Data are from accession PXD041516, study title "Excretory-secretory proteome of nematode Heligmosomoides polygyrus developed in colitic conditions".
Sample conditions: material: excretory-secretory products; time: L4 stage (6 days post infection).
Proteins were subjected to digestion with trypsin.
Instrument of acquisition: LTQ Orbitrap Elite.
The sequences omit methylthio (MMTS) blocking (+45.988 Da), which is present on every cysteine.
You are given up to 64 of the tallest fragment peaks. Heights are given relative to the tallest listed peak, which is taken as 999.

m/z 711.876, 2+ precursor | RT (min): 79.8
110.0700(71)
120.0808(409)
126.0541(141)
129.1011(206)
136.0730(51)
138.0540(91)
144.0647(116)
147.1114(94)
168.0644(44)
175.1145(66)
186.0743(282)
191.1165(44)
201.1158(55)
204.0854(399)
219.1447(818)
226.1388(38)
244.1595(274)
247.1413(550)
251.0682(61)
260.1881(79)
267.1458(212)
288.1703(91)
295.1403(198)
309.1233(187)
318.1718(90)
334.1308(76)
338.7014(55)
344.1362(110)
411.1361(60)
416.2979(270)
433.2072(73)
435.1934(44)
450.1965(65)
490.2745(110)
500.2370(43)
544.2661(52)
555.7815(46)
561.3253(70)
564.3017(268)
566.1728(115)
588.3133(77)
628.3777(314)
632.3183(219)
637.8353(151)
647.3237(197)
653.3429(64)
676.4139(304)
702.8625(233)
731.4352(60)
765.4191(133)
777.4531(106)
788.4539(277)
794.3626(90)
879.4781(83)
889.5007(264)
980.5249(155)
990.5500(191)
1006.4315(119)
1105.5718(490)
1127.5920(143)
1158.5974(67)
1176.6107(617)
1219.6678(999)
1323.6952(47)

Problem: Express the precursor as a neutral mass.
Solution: 1421.737 Da, which is the difference m/z − 1.00728 multiplied by 2.

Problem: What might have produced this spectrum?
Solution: VFADTTGVAATQ(deam)LK (0.90)

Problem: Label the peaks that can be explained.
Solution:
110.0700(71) ?
120.0808(409) immonium F
126.0541(141) ?
129.1011(206) y1-18
136.0730(51) ?
138.0540(91) ?
144.0647(116) ?
147.1114(94) y1
168.0644(44) ?
175.1145(66) ?
186.0743(282) ?
191.1165(44) ?
201.1158(55) ?
204.0854(399) ?
219.1447(818) ?
226.1388(38) ?
244.1595(274) ?
247.1413(550) b2
251.0682(61) ?
260.1881(79) ?
267.1458(212) ?
288.1703(91) ?
295.1403(198) ?
309.1233(187) ?
318.1718(90) ?
334.1308(76) ?
338.7014(55) ?
344.1362(110) ?
411.1361(60) ?
416.2979(270) ?
433.2072(73) b4
435.1934(44) ?
450.1965(65) ?
490.2745(110) ?
500.2370(43) ?
544.2661(52) ?
555.7815(46) ?
561.3253(70) y5
564.3017(268) ?
566.1728(115) ?
588.3133(77) ?
628.3777(314) ?
632.3183(219) ?
637.8353(151) ?
647.3237(197) ?
653.3429(64) y13-18^2+
676.4139(304) ?
702.8625(233) prec-18^2+
731.4352(60) y7
765.4191(133) ?
777.4531(106) ?
788.4539(277) y8
794.3626(90) ?
879.4781(83) ?
889.5007(264) y9
980.5249(155) ?
990.5500(191) y10
1006.4315(119) ?
1105.5718(490) y11
1127.5920(143) ?
1158.5974(67) y12-18
1176.6107(617) y12
1219.6678(999) ?
1323.6952(47) y13

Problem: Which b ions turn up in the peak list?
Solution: b2 and b4.

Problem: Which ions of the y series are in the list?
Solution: y1, y5, y7, y8, y9, y10, y11, y12 and y13.

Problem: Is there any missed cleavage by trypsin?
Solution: Count: 0.